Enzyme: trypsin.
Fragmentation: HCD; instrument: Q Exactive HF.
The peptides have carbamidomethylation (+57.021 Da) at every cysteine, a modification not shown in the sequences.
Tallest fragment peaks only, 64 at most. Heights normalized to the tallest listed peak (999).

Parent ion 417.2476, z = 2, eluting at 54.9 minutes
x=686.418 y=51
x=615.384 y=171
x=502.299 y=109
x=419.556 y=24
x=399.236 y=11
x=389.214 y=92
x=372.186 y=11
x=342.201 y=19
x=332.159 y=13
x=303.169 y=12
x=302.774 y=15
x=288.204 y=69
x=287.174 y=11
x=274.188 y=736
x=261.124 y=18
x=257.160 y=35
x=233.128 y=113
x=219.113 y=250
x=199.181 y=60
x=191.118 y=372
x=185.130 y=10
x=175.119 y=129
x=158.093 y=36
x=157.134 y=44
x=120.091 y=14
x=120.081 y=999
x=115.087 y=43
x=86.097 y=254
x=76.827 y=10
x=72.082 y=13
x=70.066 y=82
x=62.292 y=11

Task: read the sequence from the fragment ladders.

With m/z 417.2476 and charge 2+, the precursor has a neutral mass of 832.481 Da.

y series, reading in from the C-terminus, initial value water plus a proton (19.018):
y1 175.119: +156.101 = R
y2 274.188: +99.069 = V
y3 389.214: +115.026 = D
y4 502.299: +113.085 = L/I
y5 615.384: +113.085 = L/I
y6 686.418: +71.034 = A
The whole peptide (MH+) lies 147.07 above the last y ion, matching F

FALLDVR is the matched peptide, and its calculated mass is 832.481 Da. The mass differences alone cannot distinguish L from I.

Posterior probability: 99%
Assigned peaks:
m/z 175.119: y1
m/z 274.188: y2
m/z 389.214: y3
m/z 502.299: y4
m/z 615.384: y5
m/z 686.418: y6
m/z 219.113: b2
m/z 158.093: y1-NH3
m/z 257.160: y2-NH3
m/z 372.186: y3-NH3
m/z 191.118: a2
m/z 157.134: AL-CO internal
m/z 185.130: AL internal
m/z 342.201: LLD internal
m/z 72.082: imm V
m/z 86.097: imm L/I
m/z 120.081: imm F